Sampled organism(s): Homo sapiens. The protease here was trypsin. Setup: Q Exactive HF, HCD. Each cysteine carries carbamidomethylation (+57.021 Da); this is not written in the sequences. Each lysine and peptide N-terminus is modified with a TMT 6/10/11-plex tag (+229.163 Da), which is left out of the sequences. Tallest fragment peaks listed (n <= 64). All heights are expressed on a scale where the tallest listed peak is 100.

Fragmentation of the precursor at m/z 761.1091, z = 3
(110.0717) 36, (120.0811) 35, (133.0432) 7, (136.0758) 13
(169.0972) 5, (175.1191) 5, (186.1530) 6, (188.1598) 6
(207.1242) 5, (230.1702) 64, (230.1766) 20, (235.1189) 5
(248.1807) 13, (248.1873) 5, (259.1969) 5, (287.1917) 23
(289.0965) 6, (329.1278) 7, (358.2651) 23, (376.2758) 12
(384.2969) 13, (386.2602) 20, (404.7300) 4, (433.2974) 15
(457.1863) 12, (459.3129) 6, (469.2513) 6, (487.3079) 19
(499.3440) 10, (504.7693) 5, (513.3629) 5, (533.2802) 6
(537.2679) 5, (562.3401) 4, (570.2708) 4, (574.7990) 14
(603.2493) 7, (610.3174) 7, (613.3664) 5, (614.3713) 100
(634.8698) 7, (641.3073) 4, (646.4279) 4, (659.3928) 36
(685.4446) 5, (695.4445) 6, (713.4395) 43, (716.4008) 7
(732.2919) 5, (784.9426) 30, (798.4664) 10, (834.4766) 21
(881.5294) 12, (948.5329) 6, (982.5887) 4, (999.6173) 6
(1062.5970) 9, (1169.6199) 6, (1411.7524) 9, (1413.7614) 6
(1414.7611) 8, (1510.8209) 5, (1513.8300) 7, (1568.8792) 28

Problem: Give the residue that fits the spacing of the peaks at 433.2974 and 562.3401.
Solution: The gap comes to 129.0427. The residue that fits is glutamate (E), residue mass 129.0426.

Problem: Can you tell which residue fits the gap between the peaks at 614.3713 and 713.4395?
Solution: With a residue mass of 99.0684, valine (V) matches the gap of 99.0682.

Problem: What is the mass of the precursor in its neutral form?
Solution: Evaluating 3 × (m/z − 1.00728) gives 2280.305 Da.

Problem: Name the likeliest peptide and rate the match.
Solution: GVLDVPACQIAIRPEGK
Conf.: 99%

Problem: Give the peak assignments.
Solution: imm C(cam) = 133.04, int PA = 169.10, cleaved tag = 230.17, a1 = 259.20, b1 = 287.19, int CQ = 289.10, int PAC = 329.13, a2 = 358.27, y1 = 376.28, b2 = 386.26, y2 = 433.30, int PACQ = 457.19, b3 = 499.34, y3 = 562.34, int PACQI = 570.27, b4 = 614.37, int PACQIA = 641.31, y4 = 659.39, a5 = 685.44, b5 = 713.44, y12^2+ = 784.94, y5-17 = 798.47, y13^2+ = 834.48, b7 = 881.53, y15^2+ = 948.53, y7-17 = 982.59, y7 = 999.62, b9 = 1169.62, y12 = 1568.88

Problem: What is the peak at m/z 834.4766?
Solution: m/z 834.4766 is due to y13^2+, that is, the last 13 residues (VPACQIAIRPEGK), charge 2+.